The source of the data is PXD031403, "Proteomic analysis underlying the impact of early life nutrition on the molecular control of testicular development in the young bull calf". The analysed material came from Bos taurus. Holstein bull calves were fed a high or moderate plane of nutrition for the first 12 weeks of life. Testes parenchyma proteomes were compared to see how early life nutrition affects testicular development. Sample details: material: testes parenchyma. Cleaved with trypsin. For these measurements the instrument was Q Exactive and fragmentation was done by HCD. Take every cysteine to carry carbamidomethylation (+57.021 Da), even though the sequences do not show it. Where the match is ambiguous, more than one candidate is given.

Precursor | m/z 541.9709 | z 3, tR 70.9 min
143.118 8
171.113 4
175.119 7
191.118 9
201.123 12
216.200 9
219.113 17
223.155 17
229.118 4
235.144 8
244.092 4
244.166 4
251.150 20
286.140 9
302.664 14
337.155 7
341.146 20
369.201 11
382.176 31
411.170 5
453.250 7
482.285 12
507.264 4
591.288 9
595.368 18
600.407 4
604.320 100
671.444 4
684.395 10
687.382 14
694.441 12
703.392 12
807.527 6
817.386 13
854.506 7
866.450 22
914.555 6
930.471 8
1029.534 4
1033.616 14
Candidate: HLPGADPELVLLGHR [0.99]
PTMs: none; Chemical formula: C73H118N22O20; Calculated monoisotopic mass: 1622.8893 Da; Intensity explained: 37%; Bonds covered: 8 of 14
Labelled peaks: y1 at 175.12 | y3 at 369.20 | y4 at 482.29 | y5 at 595.37 | y6 at 694.44 | y7 at 807.53 | y9 at 1033.62 | y13++ at 687.38 | b2 at 251.15 | b6 at 591.29 | b8 at 817.39 | b9 at 930.47 | b10 at 1029.53 | a2 at 223.16 | GAD internal at 244.09 | PGAD internal at 341.15